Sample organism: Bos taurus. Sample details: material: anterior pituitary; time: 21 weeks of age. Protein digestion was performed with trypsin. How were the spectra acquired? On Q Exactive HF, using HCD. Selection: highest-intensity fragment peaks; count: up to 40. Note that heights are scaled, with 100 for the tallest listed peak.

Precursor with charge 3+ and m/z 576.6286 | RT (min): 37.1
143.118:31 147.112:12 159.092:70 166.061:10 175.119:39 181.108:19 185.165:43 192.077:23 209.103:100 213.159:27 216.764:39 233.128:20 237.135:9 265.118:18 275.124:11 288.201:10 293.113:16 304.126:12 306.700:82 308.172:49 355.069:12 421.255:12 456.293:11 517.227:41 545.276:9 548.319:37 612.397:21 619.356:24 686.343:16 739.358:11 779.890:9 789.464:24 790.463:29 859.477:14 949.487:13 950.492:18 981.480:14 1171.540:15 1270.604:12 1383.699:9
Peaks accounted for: 143.12: a2+; 159.09: imm W; 175.12: y1+; 545.28: y4+; 686.34: y12++; 739.36: y6+; 981.48: y8+
Sequence: GLWGPVHELGHNQQR, probability 0.90
Modified residues: none
Molecular formula: C76H114N26O21
Monoisotopic mass: 1726.8652 Da
Mass error: -0.7 ppm
Intensity explained: 19%
Protein: TRPM8 channel-associated factor 2 (TCAF2, A6QLU7)
Order not shown by the fragments: G1-W3, G4-H7, E8-L9, G10-H11, N12-Q14
Apparently also in the isolation window: HHNQPYC[Carbamidomethyl]GIAPYIR, charge 3, m/z 575.95; its peaks: 275.12: b2+; 288.20: y2+; 517.23: b4+; 548.32: y4+; 619.36: y5+; 949.49: y8+